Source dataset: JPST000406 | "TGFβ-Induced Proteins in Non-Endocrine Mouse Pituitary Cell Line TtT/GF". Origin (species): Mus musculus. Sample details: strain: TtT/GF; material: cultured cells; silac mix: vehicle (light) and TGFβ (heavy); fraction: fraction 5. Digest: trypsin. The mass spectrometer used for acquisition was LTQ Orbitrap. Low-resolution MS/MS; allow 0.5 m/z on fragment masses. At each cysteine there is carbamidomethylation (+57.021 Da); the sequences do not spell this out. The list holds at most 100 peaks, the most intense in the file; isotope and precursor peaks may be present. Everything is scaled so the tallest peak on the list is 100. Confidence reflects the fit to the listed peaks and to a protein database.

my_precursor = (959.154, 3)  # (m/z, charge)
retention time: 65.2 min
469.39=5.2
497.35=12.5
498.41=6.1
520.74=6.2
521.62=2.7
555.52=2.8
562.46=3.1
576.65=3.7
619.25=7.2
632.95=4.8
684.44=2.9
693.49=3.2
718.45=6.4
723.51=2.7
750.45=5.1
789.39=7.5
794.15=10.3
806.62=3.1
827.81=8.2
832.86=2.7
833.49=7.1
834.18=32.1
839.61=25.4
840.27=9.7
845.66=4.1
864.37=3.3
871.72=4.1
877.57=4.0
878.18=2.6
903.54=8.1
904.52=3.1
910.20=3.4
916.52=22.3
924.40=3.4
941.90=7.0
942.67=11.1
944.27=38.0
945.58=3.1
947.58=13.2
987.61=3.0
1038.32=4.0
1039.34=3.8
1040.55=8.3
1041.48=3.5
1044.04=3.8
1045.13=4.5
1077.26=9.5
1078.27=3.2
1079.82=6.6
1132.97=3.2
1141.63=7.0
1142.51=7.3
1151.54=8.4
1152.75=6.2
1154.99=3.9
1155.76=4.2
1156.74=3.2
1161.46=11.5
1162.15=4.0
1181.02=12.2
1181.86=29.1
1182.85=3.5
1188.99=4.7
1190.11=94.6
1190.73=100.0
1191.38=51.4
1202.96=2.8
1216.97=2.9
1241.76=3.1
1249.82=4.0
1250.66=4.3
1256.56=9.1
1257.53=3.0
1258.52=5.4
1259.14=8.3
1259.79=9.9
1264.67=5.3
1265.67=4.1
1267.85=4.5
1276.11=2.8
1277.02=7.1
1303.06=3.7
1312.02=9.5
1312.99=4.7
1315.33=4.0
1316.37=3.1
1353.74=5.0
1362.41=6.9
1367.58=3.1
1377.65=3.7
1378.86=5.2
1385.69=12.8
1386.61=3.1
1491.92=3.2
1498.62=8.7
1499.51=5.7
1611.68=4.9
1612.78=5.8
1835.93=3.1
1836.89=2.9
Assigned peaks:
- y6, 718.45
- y7, 789.39
- y8, 903.54
- y9, 1040.55
- y11, 1256.56
- y12, 1385.69
- y12^2+, 693.49
- y13, 1498.62
- y14, 1611.68
- y14^2+, 806.62
- y19^2+, 1077.26
- y20^2+, 1141.63
- y21^2+, 1190.11
- y21^3+, 794.15
- y22^3+, 839.61
- y23^2+, 1315.33
- b4, 497.35
- b6, 723.51
- b8, 924.40
- b10, 1151.54
- b11, 1264.67
- b12, 1377.65
- b16, 1835.93
- b18^2+, 1044.04
- b20^2+, 1161.46
- b22^2+, 1276.11
- b23^2+, 1312.02
- b24^2+, 1362.41
- y21-H2O^2+, 1181.02
- y8 isotope, 904.52
- y9 isotope, 1041.48
- y11 isotope, 1257.53
- b11 isotope, 1265.67
- y12 isotope, 1386.61
- y13 isotope, 1499.51
- y14 isotope, 1612.78
- b16 isotope, 1836.89
Hits: {"FVIHPESNNLIIIETDHNAYTEATK(+6)": "very strong"}
Mods: a heavy SILAC label on K25 | Chemical formula: C122[13C]6H197N33O42 | Theoretical neutral mass: 2874.4495 Da | Intensity explained: 38% | Cleavages seen: 19 of 24 | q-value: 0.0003 | Protein: Splicing factor 3B subunit 3 (Sf3b3, Q921M3)